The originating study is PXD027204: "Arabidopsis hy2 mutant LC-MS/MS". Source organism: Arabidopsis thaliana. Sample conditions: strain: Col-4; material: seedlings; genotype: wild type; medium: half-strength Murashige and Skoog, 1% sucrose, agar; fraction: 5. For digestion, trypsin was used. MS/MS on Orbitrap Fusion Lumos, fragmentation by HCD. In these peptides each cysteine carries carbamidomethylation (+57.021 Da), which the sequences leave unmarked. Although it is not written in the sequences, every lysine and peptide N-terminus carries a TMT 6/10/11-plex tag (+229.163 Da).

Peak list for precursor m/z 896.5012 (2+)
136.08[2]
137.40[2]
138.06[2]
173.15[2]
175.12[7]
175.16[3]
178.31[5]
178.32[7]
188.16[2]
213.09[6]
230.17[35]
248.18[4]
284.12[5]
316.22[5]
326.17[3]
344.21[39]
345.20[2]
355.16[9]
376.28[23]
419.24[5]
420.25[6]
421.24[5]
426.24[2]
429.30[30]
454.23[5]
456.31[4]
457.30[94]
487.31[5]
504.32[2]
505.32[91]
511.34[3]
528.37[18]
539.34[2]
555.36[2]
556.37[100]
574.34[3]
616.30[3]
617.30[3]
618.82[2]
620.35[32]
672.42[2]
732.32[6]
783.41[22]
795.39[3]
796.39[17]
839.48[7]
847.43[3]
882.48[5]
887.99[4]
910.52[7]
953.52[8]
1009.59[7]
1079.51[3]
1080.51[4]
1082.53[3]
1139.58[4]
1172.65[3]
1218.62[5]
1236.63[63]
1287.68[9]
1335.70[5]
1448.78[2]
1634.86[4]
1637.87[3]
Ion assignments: 376.28 y(1), 505.32 y(2), 620.35 y(3), 783.41 y(4), 882.48 y(5), 953.52 y(6), 1139.58 y(8), 1236.63 y(9), 618.82 y(9)++, 1335.70 y(10), 1448.78 y(11), 344.21 b(1), 457.30 b(2), 556.37 b(3), 839.48 b(6), 910.52 b(7), 1009.59 b(8), 1172.65 b(9), 1287.68 b(10), 487.31 y(2)-H2O, 1218.62 y(9)-H2O, 539.34 b(3)-NH3, 316.22 a(1), 429.30 a(2), 528.37 a(3), 887.99 precursor-NH3++, 284.12 internal-PGE, 355.16 internal-PGEA, 454.23 internal-PGEAV, 617.30 internal-PGEAVY, 136.08 Imm-Y, 230.17 whole tag
Best hit: NLVPGEAVYN[Deamidated]EK, firm
Modifications: deamidation on N10
Chemical formula: C75[13C]8H132N16[15N]2O25
Intensity explained: 84%
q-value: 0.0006
Measured neutral mass: 1790.988 Da
Residues whose order the peaks leave open: G5-E6